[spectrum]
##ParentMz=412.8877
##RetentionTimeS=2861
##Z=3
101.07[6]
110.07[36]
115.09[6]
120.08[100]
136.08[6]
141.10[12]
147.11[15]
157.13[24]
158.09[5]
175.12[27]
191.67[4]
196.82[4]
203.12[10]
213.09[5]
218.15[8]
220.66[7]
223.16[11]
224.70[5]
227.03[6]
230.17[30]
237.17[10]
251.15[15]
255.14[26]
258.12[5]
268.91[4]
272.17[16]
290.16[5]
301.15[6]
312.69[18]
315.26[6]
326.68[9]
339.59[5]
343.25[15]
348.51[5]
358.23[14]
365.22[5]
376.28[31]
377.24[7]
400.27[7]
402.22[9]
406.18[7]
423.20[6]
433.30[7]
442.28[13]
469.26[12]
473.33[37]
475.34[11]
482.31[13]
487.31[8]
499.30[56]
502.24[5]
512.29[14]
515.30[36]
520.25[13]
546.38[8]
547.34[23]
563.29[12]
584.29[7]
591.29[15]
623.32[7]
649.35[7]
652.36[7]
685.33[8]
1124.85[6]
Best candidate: HLGPDAFGGLPR
Confidence: 99%
Other possibilities: n/a
Modifications: none
Calculated monoisotopic mass: 1235.6411 Da
Error: +0.1 ppm
Intensity explained: 41%
Cleavages seen: 8 of 11
Neutral mass: 1235.641 Da
Residues the ladder does not order: H1-L2, G3-P4, G9-L10
Fragment ions:
y1 175.12
y2 272.17
y4 442.28
y5 499.30
b2 251.15
b4(2+) 203.12
b5 520.25
b6 591.29
y1-NH3 158.09
y2-NH3 255.14
b3-H2O 290.16
b5-H2O 502.24
a2 223.16
a6 563.29
imm H 110.07
imm F 120.08

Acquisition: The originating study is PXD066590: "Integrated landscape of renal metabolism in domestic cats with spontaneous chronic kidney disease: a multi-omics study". The sample material stems from Felis catus. Experimental condition: material: kidney medulla. Digestion: trypsin. The measurements were made on Orbitrap Fusion Lumos.